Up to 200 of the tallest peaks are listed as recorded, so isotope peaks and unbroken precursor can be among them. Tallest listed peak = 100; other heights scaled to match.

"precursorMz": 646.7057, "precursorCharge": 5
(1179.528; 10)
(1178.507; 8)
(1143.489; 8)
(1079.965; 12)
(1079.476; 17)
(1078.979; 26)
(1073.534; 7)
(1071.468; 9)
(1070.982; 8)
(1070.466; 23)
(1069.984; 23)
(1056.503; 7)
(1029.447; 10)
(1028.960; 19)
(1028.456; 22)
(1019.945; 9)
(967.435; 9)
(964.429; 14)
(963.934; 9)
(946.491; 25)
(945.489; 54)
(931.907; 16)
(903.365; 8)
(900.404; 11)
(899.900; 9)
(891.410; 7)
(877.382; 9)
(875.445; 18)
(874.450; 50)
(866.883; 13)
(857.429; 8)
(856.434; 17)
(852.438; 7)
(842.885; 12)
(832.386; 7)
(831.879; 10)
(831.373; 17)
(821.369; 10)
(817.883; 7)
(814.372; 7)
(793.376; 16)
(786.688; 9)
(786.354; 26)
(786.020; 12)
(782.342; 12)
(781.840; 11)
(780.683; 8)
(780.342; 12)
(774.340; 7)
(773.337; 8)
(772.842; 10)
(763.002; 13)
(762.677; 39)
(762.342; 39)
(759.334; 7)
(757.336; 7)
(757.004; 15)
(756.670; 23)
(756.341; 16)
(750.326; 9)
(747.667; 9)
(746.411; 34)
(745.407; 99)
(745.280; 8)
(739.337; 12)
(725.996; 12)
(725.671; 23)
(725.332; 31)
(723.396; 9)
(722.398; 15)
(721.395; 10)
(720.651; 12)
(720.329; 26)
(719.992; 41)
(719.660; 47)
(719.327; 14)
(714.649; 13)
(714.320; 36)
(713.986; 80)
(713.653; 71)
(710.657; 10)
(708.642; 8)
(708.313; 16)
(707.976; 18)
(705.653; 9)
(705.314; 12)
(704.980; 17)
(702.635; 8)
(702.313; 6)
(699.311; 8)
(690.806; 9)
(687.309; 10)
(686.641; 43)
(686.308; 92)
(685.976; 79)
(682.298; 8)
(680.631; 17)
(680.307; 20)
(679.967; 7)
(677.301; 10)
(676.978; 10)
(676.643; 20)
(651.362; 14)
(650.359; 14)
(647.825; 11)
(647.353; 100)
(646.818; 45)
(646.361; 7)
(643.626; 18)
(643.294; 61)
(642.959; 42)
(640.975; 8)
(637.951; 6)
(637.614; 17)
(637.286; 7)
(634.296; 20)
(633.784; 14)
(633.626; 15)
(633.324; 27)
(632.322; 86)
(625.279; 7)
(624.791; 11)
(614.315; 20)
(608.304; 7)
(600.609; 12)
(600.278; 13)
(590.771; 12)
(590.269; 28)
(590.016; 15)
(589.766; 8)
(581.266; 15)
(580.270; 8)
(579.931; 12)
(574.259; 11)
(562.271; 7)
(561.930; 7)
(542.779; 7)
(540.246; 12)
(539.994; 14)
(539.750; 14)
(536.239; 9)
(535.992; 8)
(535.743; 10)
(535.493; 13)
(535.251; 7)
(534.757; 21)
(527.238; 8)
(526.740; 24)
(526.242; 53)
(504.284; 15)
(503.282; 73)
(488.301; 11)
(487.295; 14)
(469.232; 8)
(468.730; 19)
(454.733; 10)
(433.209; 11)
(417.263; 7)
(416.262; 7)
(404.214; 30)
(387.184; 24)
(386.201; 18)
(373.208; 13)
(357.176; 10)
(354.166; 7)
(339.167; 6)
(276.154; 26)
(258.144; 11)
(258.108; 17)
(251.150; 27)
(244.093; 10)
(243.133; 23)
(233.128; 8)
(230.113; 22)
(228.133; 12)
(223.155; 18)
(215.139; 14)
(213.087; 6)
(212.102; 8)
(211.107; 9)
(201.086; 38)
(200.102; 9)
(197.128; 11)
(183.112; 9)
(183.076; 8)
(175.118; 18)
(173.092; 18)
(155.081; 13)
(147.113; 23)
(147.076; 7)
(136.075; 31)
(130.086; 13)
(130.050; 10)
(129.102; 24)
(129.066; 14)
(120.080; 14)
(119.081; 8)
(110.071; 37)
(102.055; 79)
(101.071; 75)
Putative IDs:
  HLNKDQEADQSNFRDQETQAELEVQEK (confident, 99%)
Elemental formula: C133H209N41O53
Bond coverage: 20 of 26
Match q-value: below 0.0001
Neutral mass: 3228.492 Da
Residues whose order the peaks leave open: H1-L2, N3-E7, F13-R14
Ions assigned:
  147.11 y1+ +K
  276.15 y2+ +E
  404.21 y3+ +Q
  503.28 y4+ +V
  632.32 y5+ +E
  745.41 y6+ +L
  373.21 y6++
  874.45 y7+ +E
  945.49 y8+ +A
  1073.53 y9+ +Q
  251.15 b2+ +HL
  433.21 b7++
  468.73 b8++ +A
  526.24 b9++ +D
  1179.53 b10+ +Q
  590.27 b10++
  633.78 b11++ +S
  690.81 b12++ +N
  561.93 b14+++ +FR
  899.90 b15++ +D
  600.28 b15+++
  963.93 b16++ +Q
  642.96 b16+++
  1028.46 b17++ +E
  685.98 b17+++
  1078.98 b18++ +T
  719.66 b18+++
  762.34 b19+++ +Q
  786.02 b20+++ +A
  129.10 y1-H2O+
  130.09 y1-NH3+
  258.14 y2-H2O+
  386.20 y3-H2O+
  387.18 y3-NH3+
  614.32 y5-H2O+
  856.43 y7-H2O+
  581.27 b10-H2O++
  625.28 b11-NH3++
  682.30 b12-NH3++
  1019.95 b17-NH3++
  1069.98 b18-H2O++
  1070.47 b18-NH3++
  223.16 a2+
  643.29 precursor-NH3^5
  173.09 int. EA-CO
  183.08 int. EA-H2O
  200.10 int. QA
  201.09 int. EA
  212.10 int. TQ-H2O
  215.14 int. EL-CO
  228.13 int. LN
  230.11 int. TQ
  243.13 int. EL
  244.09 int. DQ
  258.11 int. QE
  339.17 int. EVQ-H2O
  357.18 int. EVQ
  101.07 immonium Q
  102.06 immonium E
  110.07 immonium H
  120.08 immonium F
  469.23 b8++ isotope
  504.28 y4+ isotope
  526.74 b9++ isotope
  527.24 b9++ 2nd isotope
  590.77 b10++ isotope
  600.61 b15+++ isotope
  633.32 y5+ isotope
  686.31 b17+++ isotope
  686.64 b17+++ 2nd isotope
  719.99 b18+++ isotope
  720.33 b18+++ 2nd isotope
  746.41 y6+ isotope
  762.68 b19+++ isotope
  786.35 b20+++ isotope
  786.69 b20+++ 2nd isotope
  900.40 b15++ isotope
  946.49 y8+ isotope
  964.43 b16++ isotope
  1028.96 b17++ isotope
  1079.48 b18++ isotope

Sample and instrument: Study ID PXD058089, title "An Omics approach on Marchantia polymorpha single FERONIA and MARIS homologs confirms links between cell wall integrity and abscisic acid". The biological material was derived from Marchantia polymorpha. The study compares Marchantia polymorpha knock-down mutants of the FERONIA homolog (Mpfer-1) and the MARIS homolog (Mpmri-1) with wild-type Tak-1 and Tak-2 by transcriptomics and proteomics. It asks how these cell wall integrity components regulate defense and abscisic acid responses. Recorded for this sample: run type: fraction series; material: thallus with rhizoids; pooled conditions: Tak-1, Tak-2, Mpfer-1, Mpmri-1; extract: strong cation exchange fractionation; fraction: SCX fraction 8. The peptides come from proteins digested with trypsin. The instrument was Q Exactive Plus, and the fragmentation method was HCD.